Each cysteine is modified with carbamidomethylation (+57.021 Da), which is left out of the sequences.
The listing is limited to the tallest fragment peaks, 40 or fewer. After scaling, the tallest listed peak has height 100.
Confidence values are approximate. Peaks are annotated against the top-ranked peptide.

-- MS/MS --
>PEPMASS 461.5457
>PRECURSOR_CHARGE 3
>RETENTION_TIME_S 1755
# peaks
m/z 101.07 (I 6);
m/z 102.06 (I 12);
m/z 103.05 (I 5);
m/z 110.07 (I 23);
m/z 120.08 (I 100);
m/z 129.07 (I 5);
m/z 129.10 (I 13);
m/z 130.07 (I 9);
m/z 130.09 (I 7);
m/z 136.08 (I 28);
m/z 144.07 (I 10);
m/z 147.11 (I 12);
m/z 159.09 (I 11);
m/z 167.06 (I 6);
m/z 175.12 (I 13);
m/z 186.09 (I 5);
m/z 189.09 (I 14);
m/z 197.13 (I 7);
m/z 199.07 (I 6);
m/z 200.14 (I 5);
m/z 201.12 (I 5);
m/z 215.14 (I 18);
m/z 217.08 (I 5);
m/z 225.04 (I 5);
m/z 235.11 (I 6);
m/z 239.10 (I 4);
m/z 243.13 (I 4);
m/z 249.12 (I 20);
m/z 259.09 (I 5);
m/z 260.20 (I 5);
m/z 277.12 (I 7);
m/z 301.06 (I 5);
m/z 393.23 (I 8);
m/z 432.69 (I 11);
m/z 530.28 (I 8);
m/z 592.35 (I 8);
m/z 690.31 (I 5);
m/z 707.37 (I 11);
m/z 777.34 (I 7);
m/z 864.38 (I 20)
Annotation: 175.12 [y1]; 393.23 [y3]; 530.28 [y4]; 690.31 [y5]; 777.34 [y6]; 864.38 [y7]; 432.69 [y7++]; 277.12 [b2]; 249.12 [a2]; 201.12 [int IS]; 215.14 [int EI-CO]; 243.13 [int EI]; 259.09 [int EE]; 102.06 [immonium E]; 110.07 [immonium H]; 120.08 [immonium F]
ID: FEEISSCHFAR (99%)
Modified residues: only the fixed ones
Molecular formula: C60H87N17O19S
Explained intensity: 57%
Bonds covered: 7 of 10
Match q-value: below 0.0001
Observed mass: 1381.615 Da
Order not shown by the fragments: F1-E2, E3-I4, F9-A10

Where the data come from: Protease: trypsin. Peptides were fragmented with HCD.